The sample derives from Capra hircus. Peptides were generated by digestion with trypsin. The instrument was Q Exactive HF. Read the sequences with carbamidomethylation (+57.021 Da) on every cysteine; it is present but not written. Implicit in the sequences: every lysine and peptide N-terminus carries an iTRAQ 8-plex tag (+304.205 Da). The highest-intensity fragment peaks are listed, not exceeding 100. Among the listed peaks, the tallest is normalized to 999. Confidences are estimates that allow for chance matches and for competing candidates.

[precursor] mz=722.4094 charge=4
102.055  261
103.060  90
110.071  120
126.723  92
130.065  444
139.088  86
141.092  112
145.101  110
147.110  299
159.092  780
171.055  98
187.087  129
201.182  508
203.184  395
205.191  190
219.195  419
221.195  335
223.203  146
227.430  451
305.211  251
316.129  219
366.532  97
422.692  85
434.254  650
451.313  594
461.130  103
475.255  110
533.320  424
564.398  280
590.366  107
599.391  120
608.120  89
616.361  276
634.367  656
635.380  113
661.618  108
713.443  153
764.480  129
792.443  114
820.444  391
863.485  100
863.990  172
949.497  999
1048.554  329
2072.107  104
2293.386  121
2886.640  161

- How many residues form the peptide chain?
  17 amino acid residues.

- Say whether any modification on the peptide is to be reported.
  Nope.

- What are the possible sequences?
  {"EVTWEVLEGDVEKEALK": 0.99}

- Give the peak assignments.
  949.497 = b5, 159.092 = immonium W, 634.367 = b3, 434.254 = b1, 451.313 = y1, 533.320 = b2, 820.444 = b4, 1048.554 = b6, 564.398 = y2, 616.361 = b3-H2O, 102.055 = immonium E, 305.211 = tag ion, 316.129 = internal WE, 863.990 = y10²⁺ M+1, 764.480 = y4, 863.485 = y10²⁺

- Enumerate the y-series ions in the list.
  y1, y2, y4 and y10.